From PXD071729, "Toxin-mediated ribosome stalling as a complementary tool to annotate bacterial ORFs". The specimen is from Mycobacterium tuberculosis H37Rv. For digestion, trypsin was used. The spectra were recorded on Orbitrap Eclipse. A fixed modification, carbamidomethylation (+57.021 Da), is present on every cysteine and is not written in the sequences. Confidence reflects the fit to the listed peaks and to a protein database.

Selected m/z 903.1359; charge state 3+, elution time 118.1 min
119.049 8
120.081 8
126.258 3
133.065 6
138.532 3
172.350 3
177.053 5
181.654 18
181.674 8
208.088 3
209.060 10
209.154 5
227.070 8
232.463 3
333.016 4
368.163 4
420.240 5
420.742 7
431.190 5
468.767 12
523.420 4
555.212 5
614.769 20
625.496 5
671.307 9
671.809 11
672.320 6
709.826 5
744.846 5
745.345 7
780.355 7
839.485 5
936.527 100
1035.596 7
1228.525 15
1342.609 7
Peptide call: AAHPYEEPAFDIFALVPPPVGSGLGR
Confidence: highly likely
Modifications: none
Intensity explained: 62%
Bonds covered: 7 of 25
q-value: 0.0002
Neutral mass: 2706.386 Da
Order not fixed by the main ion series: A1-D11, P18-R26
What each peak is: 936.527 (y10), 614.769 (b11 2+), 1228.525 (b11), 468.767 (y10 2+), 671.809 (b12 2+ isotope), 671.307 (b12 2+), 120.081 (Imm-F), 745.345 (b13 2+ isotope), 780.355 (b14 2+), 1035.596 (y11), 839.485 (y9), 420.240 (y9 2+), 744.846 (b13 2+), 431.190 (int. PAFD)